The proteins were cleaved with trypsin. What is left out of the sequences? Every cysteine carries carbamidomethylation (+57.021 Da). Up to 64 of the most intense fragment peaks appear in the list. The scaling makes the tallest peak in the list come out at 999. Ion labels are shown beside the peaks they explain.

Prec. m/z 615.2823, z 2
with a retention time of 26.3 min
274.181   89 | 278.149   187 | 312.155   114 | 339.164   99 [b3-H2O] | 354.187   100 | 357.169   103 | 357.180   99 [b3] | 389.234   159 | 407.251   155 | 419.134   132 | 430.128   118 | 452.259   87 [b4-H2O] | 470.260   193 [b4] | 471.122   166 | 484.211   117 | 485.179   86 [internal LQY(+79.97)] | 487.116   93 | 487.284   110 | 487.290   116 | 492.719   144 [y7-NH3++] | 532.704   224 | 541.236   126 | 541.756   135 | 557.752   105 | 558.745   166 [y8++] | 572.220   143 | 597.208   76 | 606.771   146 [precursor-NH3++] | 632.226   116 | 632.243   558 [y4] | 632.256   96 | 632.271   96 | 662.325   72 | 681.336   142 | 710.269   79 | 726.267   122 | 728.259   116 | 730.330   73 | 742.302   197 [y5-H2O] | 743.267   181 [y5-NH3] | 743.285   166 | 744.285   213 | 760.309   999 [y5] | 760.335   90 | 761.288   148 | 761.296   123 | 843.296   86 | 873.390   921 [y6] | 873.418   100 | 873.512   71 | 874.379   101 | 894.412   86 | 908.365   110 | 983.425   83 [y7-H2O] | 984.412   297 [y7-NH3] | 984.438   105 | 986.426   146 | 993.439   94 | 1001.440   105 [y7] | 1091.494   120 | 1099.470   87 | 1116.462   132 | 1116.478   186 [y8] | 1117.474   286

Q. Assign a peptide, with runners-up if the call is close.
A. LDQLQY(+79.97)DVR (99%)

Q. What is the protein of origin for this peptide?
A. Misshapen-like kinase 1 (MINK1, Q8N4C8), residues 982 to 990.

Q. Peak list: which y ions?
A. y4, y5, y6, y7 and y8.

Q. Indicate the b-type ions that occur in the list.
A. b3 and b4.